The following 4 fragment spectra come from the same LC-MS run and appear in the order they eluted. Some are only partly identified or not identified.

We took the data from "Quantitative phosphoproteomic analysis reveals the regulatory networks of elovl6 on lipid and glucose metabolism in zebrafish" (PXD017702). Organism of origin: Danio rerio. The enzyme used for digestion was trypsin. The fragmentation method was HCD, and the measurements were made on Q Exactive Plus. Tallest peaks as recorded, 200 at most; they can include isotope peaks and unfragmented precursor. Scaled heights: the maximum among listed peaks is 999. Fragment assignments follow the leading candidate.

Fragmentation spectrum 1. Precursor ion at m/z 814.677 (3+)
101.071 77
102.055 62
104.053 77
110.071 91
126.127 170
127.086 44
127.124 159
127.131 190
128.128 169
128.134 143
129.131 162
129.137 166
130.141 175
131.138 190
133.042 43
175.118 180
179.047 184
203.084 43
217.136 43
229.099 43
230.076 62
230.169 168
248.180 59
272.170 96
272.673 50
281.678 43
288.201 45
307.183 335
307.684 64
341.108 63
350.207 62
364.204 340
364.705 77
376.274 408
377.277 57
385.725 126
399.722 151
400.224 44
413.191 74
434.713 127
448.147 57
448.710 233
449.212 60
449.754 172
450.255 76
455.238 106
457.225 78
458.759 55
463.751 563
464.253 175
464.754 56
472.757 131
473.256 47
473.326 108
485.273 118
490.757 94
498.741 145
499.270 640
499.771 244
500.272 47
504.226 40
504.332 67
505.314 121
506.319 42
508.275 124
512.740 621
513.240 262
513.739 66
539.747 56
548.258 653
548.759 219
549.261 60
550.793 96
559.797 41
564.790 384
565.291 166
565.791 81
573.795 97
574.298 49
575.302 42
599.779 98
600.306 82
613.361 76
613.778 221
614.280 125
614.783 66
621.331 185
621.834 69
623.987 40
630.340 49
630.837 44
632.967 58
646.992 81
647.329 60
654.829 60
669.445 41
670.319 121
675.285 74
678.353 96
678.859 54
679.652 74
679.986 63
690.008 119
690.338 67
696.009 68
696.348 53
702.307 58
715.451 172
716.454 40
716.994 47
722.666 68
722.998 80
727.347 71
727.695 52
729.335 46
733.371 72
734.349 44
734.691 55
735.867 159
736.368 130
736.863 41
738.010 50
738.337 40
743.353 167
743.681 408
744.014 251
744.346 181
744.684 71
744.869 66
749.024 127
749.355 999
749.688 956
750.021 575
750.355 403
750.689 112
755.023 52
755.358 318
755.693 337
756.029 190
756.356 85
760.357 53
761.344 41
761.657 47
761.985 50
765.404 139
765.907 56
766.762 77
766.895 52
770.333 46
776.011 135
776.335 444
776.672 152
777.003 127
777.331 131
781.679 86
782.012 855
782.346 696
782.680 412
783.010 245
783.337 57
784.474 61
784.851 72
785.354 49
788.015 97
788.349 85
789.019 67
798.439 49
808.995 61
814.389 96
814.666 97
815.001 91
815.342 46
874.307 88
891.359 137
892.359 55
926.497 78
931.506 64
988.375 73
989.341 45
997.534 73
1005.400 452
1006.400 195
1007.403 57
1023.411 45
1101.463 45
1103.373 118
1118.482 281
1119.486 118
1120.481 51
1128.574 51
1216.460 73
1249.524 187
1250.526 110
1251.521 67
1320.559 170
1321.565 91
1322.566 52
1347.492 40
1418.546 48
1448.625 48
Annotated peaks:
179.047: y1
874.307: y7
989.341: y8
1103.373: y9
1216.460: y10
1347.492: y11
1418.546: y12
413.191: b5^2+
448.710: b6^2+
512.740: b7^2+
548.258: b8^2+
613.778: b9^2+
670.319: b10^2+
727.347: b11^2+
784.851: b12^2+
448.147: y4-H3PO4
675.285: y6-H3PO4
776.335: y7-H3PO4
891.359: y8-H3PO4
1005.400: y9-H3PO4
1118.482: y10-H3PO4
1249.524: y11-H3PO4
1320.559: y12-H3PO4
1448.625: y13-H3PO4
613.361: b4-H3PO4
307.183: b4-H3PO4^2+
364.204: b5-H3PO4^2+
798.439: b6-H3PO4
399.722: b6-H3PO4^2+
926.497: b7-H3PO4
463.751: b7-H3PO4^2+
504.226: b7-NH3^2+
997.534: b8-H3PO4
499.270: b8-H3PO4^2+
539.747: b8-NH3^2+
1128.574: b9-H3PO4
564.790: b9-H3PO4^2+
621.331: b10-H3PO4^2+
678.353: b11-H3PO4^2+
735.867: b12-H3PO4^2+
782.012: precursor-H3PO4^3+
808.995: precursor-NH3^3+
814.666: precursor^3+
203.084: internal-AM
230.076: internal-ND
101.071: Q immonium
102.055: E immonium
104.053: M immonium
133.042: C(cam) immonium
230.169: intact tag
126.127: tag reporter
127.124: tag reporter
127.131: tag reporter
128.128: tag reporter
128.134: tag reporter
129.131: tag reporter
129.137: tag reporter
130.141: tag reporter
131.138: tag reporter
307.684: b4-H3PO4^2+ M+1
364.705: b5-H3PO4^2+ M+1
400.224: b6-H3PO4^2+ M+1
449.212: b6^2+ M+1
464.253: b7-H3PO4^2+ M+1
464.754: b7-H3PO4^2+ M+2
499.771: b8-H3PO4^2+ M+1
500.272: b8-H3PO4^2+ M+2
513.240: b7^2+ M+1
513.739: b7^2+ M+2
548.759: b8^2+ M+1
549.261: b8^2+ M+2
565.291: b9-H3PO4^2+ M+1
565.791: b9-H3PO4^2+ M+2
614.280: b9^2+ M+1
614.783: b9^2+ M+2
621.834: b10-H3PO4^2+ M+1
678.859: b11-H3PO4^2+ M+1
736.368: b12-H3PO4^2+ M+1
736.863: b12-H3PO4^2+ M+2
777.331: y7-H3PO4 M+1
782.346: precursor-H3PO4^3+ M+1
782.680: precursor-H3PO4^3+ M+2
783.010: precursor-H3PO4^3+ M+3
785.354: b12^2+ M+1
815.001: precursor^3+ M+1
815.342: precursor^3+ M+2
892.359: y8-H3PO4 M+1
1006.400: y9-H3PO4 M+1
1007.403: y9-H3PO4 M+2
1119.486: y10-H3PO4 M+1
1120.481: y10-H3PO4 M+2
1250.526: y11-H3PO4 M+1
1251.521: y11-H3PO4 M+2
1321.565: y12-H3PO4 M+1
1322.566: y12-H3PO4 M+2
Best match: [TMT6plex]-RTGS[Phospho]NAQAMLNDTARAS[Phospho]EC[Carbamidomethyl]
P(correct): 0.90
Also possible: [TMT6plex]-RT[Phospho]GSNAQAMLNDTARAS[Phospho]EC[Carbamidomethyl], 0.10
The site of the modification is ambiguous.
Explained intensity: 56%

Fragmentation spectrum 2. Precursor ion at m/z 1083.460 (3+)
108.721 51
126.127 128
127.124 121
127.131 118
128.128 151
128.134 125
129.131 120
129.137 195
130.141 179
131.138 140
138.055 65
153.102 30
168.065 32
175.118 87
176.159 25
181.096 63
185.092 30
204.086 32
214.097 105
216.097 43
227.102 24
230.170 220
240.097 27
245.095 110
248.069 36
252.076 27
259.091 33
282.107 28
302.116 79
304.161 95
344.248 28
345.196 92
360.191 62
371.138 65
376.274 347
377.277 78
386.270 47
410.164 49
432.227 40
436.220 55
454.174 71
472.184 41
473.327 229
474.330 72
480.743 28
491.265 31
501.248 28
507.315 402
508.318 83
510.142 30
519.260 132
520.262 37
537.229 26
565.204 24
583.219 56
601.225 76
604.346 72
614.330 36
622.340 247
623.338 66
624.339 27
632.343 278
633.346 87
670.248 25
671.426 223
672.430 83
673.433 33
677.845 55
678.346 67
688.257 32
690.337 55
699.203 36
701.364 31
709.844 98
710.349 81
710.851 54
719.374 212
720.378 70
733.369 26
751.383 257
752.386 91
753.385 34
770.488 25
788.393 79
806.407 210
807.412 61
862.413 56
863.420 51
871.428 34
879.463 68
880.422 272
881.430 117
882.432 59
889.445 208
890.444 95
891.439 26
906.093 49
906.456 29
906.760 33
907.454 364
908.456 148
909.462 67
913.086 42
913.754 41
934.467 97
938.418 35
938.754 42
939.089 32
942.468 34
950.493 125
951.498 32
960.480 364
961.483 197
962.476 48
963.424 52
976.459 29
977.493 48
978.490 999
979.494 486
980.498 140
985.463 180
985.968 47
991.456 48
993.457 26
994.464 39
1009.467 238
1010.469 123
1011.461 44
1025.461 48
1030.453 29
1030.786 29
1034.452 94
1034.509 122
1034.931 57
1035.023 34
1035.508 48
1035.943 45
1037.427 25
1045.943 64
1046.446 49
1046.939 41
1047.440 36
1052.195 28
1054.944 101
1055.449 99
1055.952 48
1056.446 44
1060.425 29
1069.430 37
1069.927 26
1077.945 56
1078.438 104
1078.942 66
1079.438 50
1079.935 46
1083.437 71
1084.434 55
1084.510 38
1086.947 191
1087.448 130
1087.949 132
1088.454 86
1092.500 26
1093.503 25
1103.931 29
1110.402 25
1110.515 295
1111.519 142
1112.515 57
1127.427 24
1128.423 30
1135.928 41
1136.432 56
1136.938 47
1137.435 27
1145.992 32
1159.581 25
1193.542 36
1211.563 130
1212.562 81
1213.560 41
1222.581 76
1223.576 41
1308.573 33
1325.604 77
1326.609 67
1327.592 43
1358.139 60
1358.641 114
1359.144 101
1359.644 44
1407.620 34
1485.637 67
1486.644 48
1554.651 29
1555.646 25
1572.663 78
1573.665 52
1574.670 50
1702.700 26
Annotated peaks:
376.274: y1
507.315: y2
622.340: y3
751.383: y4
880.422: y5
1009.467: y6
1110.515: y7
1211.563: y8
1325.604: y9
1485.637: y10
1572.663: y11
1135.928: y17^2+
345.196: b1
432.227: b2
519.260: b3
632.343: b4
719.374: b5
806.407: b6
907.454: b7
978.490: b8
1222.581: b10
733.369: y4-H2O
862.413: y5-H2O
991.456: y6-H2O
1092.500: y7-H2O
1193.542: y8-H2O
1308.573: y9-NH3
1554.651: y11-H2O
1086.947: y17-H3PO4^2+
1103.931: y17-CH4SO^2+
1127.427: y17-NH3^2+
501.248: b3-H2O
614.330: b4-H2O
701.364: b5-H2O
788.393: b6-H2O
889.445: b7-H2O
960.480: b8-H2O
491.265: a3
604.346: a4
879.463: a7
950.493: a8
216.097: internal-NT
245.095: internal-PM[Oxidation]
248.069: internal-SC[Carbamidomethyl]
259.091: internal-EE
302.116: internal-PM[Oxidation]G
699.203: internal-PM[Oxidation]GS[Phospho]TE
230.170: intact tag
126.127: tag reporter
127.124: tag reporter
127.131: tag reporter
128.128: tag reporter
128.134: tag reporter
129.131: tag reporter
129.137: tag reporter
130.141: tag reporter
131.138: tag reporter
377.277: y1 M+1
508.318: y2 M+1
520.262: b3 M+1
623.338: y3 M+1
624.339: y3 M+2
633.346: b4 M+1
720.378: b5 M+1
752.386: y4 M+1
753.385: y4 M+2
807.412: b6 M+1
863.420: y5-H2O M+1
881.430: y5 M+1
882.432: y5 M+2
890.444: b7-H2O M+1
908.456: b7 M+1
909.462: b7 M+2
951.498: a8 M+1
961.483: b8-H2O M+1
979.494: b8 M+1
980.498: b8 M+2
1010.469: y6 M+1
1087.448: y17-H3PO4^2+ M+1
1087.949: y17-H3PO4^2+ M+2
1088.454: y17-H3PO4^2+ M+3
1093.503: y7-H2O M+1
1111.519: y7 M+1
1112.515: y7 M+2
1136.432: y17^2+ M+1
1136.938: y17^2+ M+2
1137.435: y17^2+ M+3
1212.562: y8 M+1
1213.560: y8 M+2
1223.576: b10 M+1
1326.609: y9 M+1
1486.644: y10 M+1
1555.646: y11-H2O M+1
1573.665: y11 M+1
1574.670: y11 M+2
Best match: [TMT6plex]-DSSISSTAPM[Oxidation]GS[Phospho]TESC[Carbamidomethyl]NTTEEEDMK[TMT6plex]
P(correct): 0.70
Also possible: [TMT6plex]-DSSISSTAPM[Oxidation]GST[Phospho]ESC[Carbamidomethyl]NTTEEEDMK[TMT6plex], 0.20; [TMT6plex]-DSSISSTAPM[Oxidation]GSTES[Phospho]C[Carbamidomethyl]NTTEEEDMK[TMT6plex], 0.05
The site of the modification is ambiguous.

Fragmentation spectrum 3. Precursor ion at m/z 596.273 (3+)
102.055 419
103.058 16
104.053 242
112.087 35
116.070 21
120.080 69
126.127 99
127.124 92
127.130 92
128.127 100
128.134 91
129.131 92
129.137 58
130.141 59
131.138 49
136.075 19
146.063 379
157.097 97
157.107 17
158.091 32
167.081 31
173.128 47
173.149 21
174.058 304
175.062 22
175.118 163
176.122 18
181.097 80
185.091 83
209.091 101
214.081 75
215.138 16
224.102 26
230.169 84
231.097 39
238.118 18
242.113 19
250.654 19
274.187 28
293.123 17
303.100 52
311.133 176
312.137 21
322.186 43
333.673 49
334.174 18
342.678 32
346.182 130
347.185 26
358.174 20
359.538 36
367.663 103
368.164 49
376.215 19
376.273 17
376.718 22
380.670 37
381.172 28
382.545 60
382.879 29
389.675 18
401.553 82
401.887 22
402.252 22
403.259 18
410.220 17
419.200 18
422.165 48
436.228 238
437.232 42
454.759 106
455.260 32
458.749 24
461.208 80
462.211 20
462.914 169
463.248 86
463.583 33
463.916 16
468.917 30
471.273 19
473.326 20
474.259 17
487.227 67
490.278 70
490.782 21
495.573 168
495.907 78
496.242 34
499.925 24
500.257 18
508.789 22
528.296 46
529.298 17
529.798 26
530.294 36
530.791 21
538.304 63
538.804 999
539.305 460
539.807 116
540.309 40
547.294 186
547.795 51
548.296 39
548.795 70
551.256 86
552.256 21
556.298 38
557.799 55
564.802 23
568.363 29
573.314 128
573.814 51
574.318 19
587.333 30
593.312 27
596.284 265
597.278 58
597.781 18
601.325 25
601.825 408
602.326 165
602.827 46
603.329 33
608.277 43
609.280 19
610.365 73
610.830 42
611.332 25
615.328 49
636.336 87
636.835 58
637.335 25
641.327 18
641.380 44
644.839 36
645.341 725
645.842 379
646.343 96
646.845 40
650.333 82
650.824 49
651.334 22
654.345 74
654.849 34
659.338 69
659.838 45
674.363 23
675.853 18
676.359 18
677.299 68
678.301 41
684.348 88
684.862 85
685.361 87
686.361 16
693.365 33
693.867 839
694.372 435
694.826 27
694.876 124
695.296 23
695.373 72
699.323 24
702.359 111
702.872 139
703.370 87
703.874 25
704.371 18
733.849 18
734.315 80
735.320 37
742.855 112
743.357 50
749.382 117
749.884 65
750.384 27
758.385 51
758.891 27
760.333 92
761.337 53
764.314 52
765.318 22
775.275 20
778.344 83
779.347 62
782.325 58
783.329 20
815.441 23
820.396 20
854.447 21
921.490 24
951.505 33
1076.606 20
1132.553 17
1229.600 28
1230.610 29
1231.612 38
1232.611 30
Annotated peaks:
175.118: y1
322.186: y2
436.228: y3
551.256: y4
454.759: y5^2+
490.278: y6^2+
1076.606: y7
538.804: y7^2+
742.855: y11^2+
495.573: y11^3+
174.058: b1
303.100: b2
157.107: y1-H2O
158.091: y1-NH3
419.200: y3-NH3
529.798: y7-H2O^2+
530.294: y7-NH3^2+
573.314: y8-H3PO4^2+
601.825: y9-H3PO4^2+
645.341: y10-H3PO4^2+
693.867: y11-H3PO4^2+
733.849: y11-H2O^2+
758.385: y12-H3PO4^2+
146.063: a1
157.097: internal-PS-CO
167.081: internal-PS-H2O
185.091: internal-PS
224.102: internal-PSG-H2O
242.113: internal-PSG
587.333: internal-K[TMT6plex]DN
641.380: internal-PAK[TMT6plex]D
102.055: E immonium
104.053: M immonium
112.087: R-NH3 immonium
120.080: F immonium
230.169: intact tag
126.127: tag reporter
127.124: tag reporter
127.130: tag reporter
128.127: tag reporter
128.134: tag reporter
129.131: tag reporter
129.137: tag reporter
130.141: tag reporter
131.138: tag reporter
103.058: E immonium M+1
175.062: b1 M+1
176.122: y1 M+1
437.232: y3 M+1
455.260: y5^2+ M+1
490.782: y6^2+ M+1
495.907: y11^3+ M+1
496.242: y11^3+ M+2
530.791: y7-NH3^2+ M+1
539.305: y7^2+ M+1
539.807: y7^2+ M+2
540.309: y7^2+ M+3
552.256: y4 M+1
573.814: y8-H3PO4^2+ M+1
574.318: y8-H3PO4^2+ M+2
602.326: y9-H3PO4^2+ M+1
602.827: y9-H3PO4^2+ M+2
603.329: y9-H3PO4^2+ M+3
645.842: y10-H3PO4^2+ M+1
646.343: y10-H3PO4^2+ M+2
646.845: y10-H3PO4^2+ M+3
694.372: y11-H3PO4^2+ M+1
694.876: y11-H3PO4^2+ M+2
695.373: y11-H3PO4^2+ M+3
743.357: y11^2+ M+1
758.891: y12-H3PO4^2+ M+1
Best match: [Acetyl]-MEPSGS[Phospho]PAK[TMT6plex]DNFR
P(correct): 0.99
Explained intensity: 61%

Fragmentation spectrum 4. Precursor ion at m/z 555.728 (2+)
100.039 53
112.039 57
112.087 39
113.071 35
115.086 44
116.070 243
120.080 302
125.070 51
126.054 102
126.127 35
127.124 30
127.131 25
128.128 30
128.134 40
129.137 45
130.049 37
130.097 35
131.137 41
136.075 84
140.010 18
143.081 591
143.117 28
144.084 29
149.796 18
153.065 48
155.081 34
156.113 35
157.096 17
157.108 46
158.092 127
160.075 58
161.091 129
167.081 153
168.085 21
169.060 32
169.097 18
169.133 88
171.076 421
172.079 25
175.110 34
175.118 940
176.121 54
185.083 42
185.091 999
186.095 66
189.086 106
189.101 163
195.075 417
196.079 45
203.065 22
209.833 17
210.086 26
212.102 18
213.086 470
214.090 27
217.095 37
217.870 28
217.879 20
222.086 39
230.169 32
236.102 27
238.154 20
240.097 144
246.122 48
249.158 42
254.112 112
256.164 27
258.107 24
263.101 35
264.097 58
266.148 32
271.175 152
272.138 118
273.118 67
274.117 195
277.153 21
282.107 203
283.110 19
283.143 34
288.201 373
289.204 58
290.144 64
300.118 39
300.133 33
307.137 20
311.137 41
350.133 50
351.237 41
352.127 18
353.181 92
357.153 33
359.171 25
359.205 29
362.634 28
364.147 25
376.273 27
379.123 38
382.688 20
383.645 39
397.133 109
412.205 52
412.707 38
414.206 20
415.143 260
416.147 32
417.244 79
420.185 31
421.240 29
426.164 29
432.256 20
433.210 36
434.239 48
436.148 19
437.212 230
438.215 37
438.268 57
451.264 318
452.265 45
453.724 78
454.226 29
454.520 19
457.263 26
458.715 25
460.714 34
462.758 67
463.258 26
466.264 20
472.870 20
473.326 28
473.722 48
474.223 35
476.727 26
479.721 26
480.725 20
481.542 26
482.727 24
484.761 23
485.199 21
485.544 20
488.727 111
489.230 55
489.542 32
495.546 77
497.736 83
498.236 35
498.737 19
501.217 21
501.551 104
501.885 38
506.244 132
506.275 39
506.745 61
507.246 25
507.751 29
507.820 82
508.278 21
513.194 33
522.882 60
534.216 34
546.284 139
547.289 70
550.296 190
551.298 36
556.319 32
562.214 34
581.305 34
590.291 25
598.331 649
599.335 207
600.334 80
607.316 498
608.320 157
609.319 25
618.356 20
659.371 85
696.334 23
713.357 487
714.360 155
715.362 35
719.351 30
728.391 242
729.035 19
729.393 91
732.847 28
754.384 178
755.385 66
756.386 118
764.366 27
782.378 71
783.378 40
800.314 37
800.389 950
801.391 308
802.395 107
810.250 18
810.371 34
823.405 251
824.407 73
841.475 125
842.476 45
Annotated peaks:
175.118: y1
288.201: y2
451.264: y3
598.331: y4
713.357: y5
800.389: y6
157.108: y1-H2O
158.092: y1-NH3
271.175: y2-NH3
434.239: y3-NH3
581.305: y4-NH3
696.334: y5-NH3
782.378: y6-H2O
213.086: b2-H3PO4
300.118: b3-H3PO4
415.143: b4-H3PO4
562.214: b5-H3PO4
350.133: internal-SDF
426.164: internal-DFY
513.194: internal-SDFY
112.087: R-NH3 immonium
120.080: F immonium
136.075: Y immonium
126.127: tag reporter
127.124: tag reporter
127.131: tag reporter
128.128: tag reporter
128.134: tag reporter
129.137: tag reporter
131.137: tag reporter
176.121: y1 M+1
214.090: b2-H3PO4 M+1
289.204: y2 M+1
416.147: b4-H3PO4 M+1
452.265: y3 M+1
599.335: y4 M+1
600.334: y4 M+2
714.360: y5 M+1
715.362: y5 M+2
783.378: y6-H2O M+1
801.391: y6 M+1
802.395: y6 M+2
Best match: [Acetyl]-S[Phospho]TSDFYLR
P(correct): 0.75
Also possible: [Acetyl]-ST[Phospho]SDFYLR, 0.25
The site of the modification is ambiguous.